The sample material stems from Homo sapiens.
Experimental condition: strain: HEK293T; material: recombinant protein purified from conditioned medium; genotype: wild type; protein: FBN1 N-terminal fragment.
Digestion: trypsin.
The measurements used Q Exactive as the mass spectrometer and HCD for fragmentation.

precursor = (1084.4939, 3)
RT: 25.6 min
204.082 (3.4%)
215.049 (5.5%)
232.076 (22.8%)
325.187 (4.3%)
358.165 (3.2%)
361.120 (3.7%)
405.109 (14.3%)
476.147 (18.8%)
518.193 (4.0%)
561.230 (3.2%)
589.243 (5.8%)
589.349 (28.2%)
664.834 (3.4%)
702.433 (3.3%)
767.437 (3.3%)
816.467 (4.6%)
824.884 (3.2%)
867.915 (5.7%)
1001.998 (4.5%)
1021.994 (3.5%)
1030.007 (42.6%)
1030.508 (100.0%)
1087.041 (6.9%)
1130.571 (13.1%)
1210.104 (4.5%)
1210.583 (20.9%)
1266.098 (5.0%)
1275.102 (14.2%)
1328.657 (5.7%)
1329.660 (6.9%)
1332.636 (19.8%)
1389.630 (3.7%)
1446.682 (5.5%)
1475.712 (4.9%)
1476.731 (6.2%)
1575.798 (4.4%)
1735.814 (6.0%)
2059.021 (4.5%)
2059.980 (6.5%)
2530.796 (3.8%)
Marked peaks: 589.349 is y5+ | 702.433 is y6+ +L | 1328.657 is y11+ | 664.834 is y11++ | 867.915 is y14++ +C[Carbamidomethyl]VF | 2059.021 is y17+ +PNI | 1030.007 is y17++ | 232.076 is b2+ +AC[Carbamidomethyl] | 361.120 is b3+ +E | 476.147 is b4+ +D | 1266.098 is y21-NH3++ | 204.082 is a2+ | 325.187 is int LPN | 358.165 is int EDI | 405.109 is int C[Carbamidomethyl]ED | 518.193 is int C[Carbamidomethyl]EDI | 1030.508 is y17++ isotope | 1329.660 is y11+ isotope
Proposed peptides:
- AC[Carbamidomethyl]EDIDEC[Carbamidomethyl]SLPNIC[Carbamidomethyl]VFGTC[Carbamidomethyl]H[Carbamidomethyl]NLPGLFR | 0.40
Measured neutral mass: 3250.460 Da